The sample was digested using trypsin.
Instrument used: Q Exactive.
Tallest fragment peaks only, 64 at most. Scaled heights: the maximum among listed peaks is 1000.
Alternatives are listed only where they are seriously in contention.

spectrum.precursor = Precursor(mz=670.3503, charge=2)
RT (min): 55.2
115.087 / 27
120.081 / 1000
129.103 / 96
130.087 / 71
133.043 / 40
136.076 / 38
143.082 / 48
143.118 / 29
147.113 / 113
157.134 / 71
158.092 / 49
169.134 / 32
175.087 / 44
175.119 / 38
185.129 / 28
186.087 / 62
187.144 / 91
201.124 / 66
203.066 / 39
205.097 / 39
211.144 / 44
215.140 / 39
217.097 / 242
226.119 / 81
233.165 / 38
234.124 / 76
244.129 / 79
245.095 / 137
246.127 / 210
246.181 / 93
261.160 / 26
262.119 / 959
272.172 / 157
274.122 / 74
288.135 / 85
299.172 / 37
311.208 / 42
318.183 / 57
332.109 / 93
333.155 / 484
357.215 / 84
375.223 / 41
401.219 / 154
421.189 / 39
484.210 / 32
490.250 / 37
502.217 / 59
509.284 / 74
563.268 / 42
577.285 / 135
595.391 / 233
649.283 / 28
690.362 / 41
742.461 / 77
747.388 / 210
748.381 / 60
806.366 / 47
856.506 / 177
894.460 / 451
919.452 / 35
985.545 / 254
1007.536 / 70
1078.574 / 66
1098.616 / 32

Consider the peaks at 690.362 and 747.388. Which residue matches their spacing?
The gap is 57.026, which matches glycine (G), residue mass 57.021.

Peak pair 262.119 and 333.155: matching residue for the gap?
Difference 71.036, in line with alanine (A) (residue mass 71.037).

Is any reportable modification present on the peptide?
No, none.

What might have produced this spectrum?
FNAIFGLSDEVK
Confidence: near certain, 99%
Lower-ranked matches: -

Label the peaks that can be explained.
147.113,y1
246.181,y2
375.223,y3
490.250,y4
577.285,y5
690.362,y6
747.388,y7
894.460,y8
1007.536,y9
1078.574,y10
262.119,b2
333.155,b3
129.103,y1-18
130.087,y1-17
357.215,y3-18
245.095,b2-17
234.124,a2
157.134,internal AI-28
158.092,internal NA-28
185.129,internal AI
186.087,internal NA
201.124,internal LS
203.066,internal SD
205.097,internal FG
233.165,internal IF-28
261.160,internal IF
299.172,internal NAI
318.183,internal IFG
332.109,internal SDE
120.081,immonium F
Likely also present: C(+57.02)LFLGWTEGEK, charge 2, m/z 670.32; its peaks: b2 274.122, b3 421.189, y5 563.268, y7 806.366, y8 919.452